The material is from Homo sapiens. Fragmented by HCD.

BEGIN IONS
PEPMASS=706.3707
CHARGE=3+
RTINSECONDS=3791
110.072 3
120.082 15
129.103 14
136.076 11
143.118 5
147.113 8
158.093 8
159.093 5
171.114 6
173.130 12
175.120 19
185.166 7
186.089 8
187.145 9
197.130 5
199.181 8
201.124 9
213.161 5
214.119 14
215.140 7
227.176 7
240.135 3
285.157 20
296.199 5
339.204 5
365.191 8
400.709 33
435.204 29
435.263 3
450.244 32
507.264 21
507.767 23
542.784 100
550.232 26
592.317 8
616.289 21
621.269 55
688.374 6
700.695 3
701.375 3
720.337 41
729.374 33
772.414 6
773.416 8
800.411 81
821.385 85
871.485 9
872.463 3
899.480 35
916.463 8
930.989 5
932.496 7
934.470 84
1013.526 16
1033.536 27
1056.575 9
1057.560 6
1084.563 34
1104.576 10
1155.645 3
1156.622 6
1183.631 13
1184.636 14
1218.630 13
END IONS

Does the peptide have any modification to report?
Negative.

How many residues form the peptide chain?
19 amino acid residues.

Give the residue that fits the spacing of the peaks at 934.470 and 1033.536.
Between the peaks lies a gap of 99.066, matching valine (V), for which the residue mass is 99.068.

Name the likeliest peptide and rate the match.
RQMAEIAVNAVLTVADMER (very high, 99%)

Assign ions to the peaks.
175.120 [y1], 435.204 [y3], 550.232 [y4], 621.269 [y5], 720.337 [y6], 821.385 [y7], 934.470 [y8], 1033.536 [y9], 1104.576 [y10], 1218.630 [y11], 616.289 [b5], 729.374 [b6], 365.191 [b6^2], 800.411 [b7], 400.709 [b7^2], 899.480 [b8], 450.244 [b8^2], 1013.526 [b9], 507.264 [b9^2], 1084.563 [b10], 542.784 [b10^2], 1183.631 [b11], 592.317 [b11^2], 158.093 [y1-NH3], 916.463 [y8-H2O], 701.375 [a6], 772.414 [a7], 871.485 [a8], 700.695 [prec-NH3^3], 143.118 [int. AV-CO], 171.114 [int. AV], 173.130 [int. TV-CO], 185.166 [int. VL-CO], 186.089 [int. NA], 187.145 [int. LT-CO], 197.130 [int. LT-H2O], 201.124 [int. TV], 213.161 [int. VL], 214.119 [int. VN], 215.140 [int. LT], 285.157 [int. AVN], 507.767 [b9^2 isotope], 1184.636 [b11 isotope]

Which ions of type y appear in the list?
y1, y3, y4, y5, y6, y7, y8, y9, y10 and y11.

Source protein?
T-complex protein 1 subunit epsilon (CCT5, P48643), residues 183 to 201.